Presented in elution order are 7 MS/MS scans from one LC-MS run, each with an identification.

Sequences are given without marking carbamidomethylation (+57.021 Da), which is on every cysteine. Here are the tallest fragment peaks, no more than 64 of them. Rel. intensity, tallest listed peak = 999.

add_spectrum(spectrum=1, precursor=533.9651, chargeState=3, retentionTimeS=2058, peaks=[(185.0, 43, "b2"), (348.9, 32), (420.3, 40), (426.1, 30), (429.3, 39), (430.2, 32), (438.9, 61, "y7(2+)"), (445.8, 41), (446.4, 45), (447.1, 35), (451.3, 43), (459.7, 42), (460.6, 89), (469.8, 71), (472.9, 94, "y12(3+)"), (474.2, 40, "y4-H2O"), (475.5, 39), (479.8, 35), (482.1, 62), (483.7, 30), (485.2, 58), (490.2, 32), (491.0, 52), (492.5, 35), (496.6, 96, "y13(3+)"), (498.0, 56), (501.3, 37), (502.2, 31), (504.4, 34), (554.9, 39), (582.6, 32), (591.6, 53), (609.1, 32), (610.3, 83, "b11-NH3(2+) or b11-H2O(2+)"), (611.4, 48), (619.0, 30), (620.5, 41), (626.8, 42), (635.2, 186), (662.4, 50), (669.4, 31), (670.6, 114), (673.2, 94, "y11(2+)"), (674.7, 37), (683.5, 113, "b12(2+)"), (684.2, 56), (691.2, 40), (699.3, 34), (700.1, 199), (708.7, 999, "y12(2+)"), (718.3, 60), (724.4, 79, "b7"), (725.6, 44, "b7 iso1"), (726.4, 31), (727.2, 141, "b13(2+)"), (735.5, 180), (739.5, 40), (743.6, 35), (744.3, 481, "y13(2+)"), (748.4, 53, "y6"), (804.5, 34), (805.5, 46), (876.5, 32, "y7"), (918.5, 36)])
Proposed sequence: LAAQRALKQKQESE
Reliability: high, 99%
Molecular formula: C67H118N22O23
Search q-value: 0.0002

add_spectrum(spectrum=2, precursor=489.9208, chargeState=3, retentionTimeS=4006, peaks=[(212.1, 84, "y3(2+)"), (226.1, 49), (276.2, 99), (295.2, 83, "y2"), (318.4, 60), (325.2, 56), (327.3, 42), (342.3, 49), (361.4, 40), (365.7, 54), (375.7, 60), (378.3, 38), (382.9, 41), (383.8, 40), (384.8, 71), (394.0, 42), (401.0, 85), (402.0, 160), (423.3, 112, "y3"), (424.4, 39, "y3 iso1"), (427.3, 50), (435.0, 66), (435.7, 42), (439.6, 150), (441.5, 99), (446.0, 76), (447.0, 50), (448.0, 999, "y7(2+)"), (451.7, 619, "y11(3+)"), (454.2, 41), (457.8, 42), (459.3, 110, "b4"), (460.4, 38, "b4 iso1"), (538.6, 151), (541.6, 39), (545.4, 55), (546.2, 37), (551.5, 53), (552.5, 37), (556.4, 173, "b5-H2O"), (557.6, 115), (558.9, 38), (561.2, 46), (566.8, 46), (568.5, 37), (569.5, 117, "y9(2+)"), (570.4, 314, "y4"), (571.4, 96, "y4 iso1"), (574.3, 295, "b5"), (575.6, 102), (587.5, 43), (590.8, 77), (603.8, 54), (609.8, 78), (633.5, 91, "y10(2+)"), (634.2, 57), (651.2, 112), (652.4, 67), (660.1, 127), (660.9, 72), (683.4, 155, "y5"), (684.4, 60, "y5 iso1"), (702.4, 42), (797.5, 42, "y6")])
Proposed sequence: DSKKDPNLFKFE
Reliability: high, 99%
Molecular formula: C67H102N16O21
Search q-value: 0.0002

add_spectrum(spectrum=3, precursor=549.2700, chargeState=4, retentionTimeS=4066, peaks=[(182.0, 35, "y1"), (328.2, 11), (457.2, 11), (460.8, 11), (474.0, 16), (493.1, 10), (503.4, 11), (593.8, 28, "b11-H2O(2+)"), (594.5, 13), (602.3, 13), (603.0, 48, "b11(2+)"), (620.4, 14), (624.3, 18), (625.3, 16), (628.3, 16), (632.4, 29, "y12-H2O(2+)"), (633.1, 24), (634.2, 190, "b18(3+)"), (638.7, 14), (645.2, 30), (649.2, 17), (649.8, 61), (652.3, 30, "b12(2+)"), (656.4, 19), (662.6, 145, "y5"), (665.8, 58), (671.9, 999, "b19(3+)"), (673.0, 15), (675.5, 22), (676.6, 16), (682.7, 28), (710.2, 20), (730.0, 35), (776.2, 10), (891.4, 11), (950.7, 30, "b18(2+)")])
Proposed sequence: KGKYLHSVGFSVDGGHDDLY
Reliability: fairly high, 90%
Molecular formula: C99H144N26O31
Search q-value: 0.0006

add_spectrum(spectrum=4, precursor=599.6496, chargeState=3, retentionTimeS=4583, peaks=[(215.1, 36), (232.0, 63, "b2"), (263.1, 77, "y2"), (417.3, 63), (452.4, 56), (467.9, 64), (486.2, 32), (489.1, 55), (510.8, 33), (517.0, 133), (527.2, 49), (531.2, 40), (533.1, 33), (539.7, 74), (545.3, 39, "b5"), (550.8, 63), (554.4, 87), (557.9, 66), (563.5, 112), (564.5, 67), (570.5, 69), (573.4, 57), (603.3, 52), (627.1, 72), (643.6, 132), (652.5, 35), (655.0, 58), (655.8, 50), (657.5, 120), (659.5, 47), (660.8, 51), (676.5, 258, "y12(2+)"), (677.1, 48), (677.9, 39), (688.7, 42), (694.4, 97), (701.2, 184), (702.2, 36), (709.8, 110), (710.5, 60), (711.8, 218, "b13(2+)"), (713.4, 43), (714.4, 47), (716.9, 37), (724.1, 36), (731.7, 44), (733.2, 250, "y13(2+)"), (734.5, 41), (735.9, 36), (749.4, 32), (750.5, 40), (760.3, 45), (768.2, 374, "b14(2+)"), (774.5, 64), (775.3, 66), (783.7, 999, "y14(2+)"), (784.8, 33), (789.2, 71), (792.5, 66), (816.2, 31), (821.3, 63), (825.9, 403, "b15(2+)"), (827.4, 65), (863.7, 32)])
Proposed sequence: ACTIVLRGATHQLLDE
Reliability: high, 99%
Molecular formula: C76H129N23O25S
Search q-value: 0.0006

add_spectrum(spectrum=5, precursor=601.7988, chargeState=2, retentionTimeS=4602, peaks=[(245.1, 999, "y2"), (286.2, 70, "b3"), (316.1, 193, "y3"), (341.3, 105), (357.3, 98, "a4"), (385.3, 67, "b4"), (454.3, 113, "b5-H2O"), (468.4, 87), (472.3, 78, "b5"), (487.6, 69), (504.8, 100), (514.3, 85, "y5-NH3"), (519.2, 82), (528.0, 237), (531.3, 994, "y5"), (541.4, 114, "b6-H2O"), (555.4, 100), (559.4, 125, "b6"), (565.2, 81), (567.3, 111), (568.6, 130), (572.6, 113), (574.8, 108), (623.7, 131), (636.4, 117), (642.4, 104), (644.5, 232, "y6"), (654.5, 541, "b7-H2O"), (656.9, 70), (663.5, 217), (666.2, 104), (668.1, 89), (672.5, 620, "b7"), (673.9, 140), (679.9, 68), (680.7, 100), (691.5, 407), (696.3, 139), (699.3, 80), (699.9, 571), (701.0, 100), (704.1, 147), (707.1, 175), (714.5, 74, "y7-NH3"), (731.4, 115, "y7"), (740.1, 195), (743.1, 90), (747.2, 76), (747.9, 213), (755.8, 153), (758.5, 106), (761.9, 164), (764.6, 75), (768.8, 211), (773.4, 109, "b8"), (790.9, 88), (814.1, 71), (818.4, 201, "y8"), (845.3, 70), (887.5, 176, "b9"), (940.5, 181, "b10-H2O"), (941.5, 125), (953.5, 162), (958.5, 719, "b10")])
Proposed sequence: VADVSSITNAPE
Reliability: high, 99%
Molecular formula: C50H83N13O21
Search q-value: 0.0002

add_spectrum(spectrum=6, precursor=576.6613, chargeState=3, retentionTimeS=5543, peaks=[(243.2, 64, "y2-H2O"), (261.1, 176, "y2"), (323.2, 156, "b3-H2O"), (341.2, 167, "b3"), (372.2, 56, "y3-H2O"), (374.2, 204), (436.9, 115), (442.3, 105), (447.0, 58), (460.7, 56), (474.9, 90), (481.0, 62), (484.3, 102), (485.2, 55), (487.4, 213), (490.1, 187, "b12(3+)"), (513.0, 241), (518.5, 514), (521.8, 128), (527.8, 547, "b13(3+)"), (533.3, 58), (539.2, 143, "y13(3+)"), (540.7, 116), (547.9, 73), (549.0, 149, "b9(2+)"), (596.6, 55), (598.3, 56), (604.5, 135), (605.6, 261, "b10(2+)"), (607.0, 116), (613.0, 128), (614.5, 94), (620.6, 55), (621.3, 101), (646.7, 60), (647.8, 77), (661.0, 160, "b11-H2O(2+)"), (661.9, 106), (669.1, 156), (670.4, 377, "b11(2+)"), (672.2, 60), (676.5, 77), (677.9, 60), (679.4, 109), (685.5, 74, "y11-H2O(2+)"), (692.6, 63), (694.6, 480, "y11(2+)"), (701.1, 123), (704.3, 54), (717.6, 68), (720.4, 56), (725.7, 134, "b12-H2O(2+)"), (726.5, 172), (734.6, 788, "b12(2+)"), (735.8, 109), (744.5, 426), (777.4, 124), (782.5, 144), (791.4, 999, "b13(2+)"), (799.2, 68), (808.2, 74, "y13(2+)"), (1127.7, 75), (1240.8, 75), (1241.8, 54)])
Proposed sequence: (ac)-AKVPRNFKLLEELE
Reliability: high, 99%
Molecular formula: C79H130N20O23
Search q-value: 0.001

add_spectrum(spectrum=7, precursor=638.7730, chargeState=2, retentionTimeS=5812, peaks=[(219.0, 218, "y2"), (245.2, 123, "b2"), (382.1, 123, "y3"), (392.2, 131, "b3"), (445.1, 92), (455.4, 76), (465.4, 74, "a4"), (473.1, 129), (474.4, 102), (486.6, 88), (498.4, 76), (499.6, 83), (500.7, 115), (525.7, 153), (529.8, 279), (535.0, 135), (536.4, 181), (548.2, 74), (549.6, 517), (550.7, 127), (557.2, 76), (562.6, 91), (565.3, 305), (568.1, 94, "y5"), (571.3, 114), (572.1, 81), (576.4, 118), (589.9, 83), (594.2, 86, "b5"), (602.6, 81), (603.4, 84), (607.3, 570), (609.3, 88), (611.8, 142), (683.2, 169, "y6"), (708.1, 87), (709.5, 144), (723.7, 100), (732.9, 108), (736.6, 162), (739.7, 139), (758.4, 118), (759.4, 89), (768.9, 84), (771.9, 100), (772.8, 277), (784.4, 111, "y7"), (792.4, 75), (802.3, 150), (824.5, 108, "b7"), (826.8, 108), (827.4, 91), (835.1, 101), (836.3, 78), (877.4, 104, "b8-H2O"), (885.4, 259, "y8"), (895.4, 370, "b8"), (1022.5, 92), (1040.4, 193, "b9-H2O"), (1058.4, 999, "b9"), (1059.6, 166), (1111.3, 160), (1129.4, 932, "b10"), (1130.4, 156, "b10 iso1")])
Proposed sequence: MIFTTDDAYAE
Reliability: high, 99%
Molecular formula: C56H81N11O21S
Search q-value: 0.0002

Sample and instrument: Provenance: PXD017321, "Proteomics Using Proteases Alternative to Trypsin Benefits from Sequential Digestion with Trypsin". Sample from Schizosaccharomyces pombe OY26. Recorded for this sample: strain: oy26; material: whole cell lysate; extract: in-gel digest with GluC. The protein sample was treated with Glu-C for digestion. The mass spectrometer used was LTQ Orbitrap Elite, with CID as the fragmentation method. Low-resolution MS/MS; allow 0.5 m/z on fragment masses.